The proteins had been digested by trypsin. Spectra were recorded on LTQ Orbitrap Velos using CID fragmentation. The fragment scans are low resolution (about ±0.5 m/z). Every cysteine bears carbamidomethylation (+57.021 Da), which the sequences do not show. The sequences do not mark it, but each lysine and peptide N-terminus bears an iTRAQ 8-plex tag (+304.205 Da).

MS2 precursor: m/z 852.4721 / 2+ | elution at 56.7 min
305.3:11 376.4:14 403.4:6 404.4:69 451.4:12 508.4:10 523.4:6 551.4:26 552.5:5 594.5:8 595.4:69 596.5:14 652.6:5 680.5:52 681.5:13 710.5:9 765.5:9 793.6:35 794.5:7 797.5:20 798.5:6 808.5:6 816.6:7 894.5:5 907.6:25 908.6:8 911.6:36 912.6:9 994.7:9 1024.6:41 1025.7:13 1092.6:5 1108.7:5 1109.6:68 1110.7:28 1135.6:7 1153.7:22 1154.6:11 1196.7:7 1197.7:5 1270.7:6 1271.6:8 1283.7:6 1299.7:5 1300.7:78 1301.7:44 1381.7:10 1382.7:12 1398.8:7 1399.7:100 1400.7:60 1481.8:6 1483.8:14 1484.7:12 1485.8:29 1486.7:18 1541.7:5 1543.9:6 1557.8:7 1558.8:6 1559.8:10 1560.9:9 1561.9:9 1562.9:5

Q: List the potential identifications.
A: VFELNSDSGK (confident, 99%)

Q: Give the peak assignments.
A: 376.4 -> a1+, 404.4 -> b1+, 451.4 -> y1+, 508.4 -> y2+, 523.4 -> a2+, 551.4 -> b2+, 552.5 -> b2+ isotope, 595.4 -> y3+, 596.5 -> y3+ isotope, 652.6 -> a3+, 680.5 -> b3+, 681.5 -> b3+ isotope, 710.5 -> y4+, 765.5 -> a4+, 793.6 -> b4+, 794.5 -> b4+ isotope, 797.5 -> y5+, 798.5 -> y5+ isotope, 894.5 -> y6-NH3+, 907.6 -> b5+, 908.6 -> b5+ isotope, 911.6 -> y6+, 912.6 -> y6+ isotope, 994.7 -> b6+, 1024.6 -> y7+, 1025.7 -> y7+ isotope, 1092.6 -> b7-NH3+, 1109.6 -> b7+, 1110.7 -> b7+ isotope, 1135.6 -> y8-H2O+, 1153.7 -> y8+, 1154.6 -> y8+ isotope, 1196.7 -> b8+, 1197.7 -> b8+ isotope, 1283.7 -> y9-NH3+, 1300.7 -> y9+, 1301.7 -> y9+ isotope

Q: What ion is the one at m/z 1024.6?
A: Peak at m/z 1024.6, assigned y7+: the last 7 residues (LNSDSGK), charge 1+.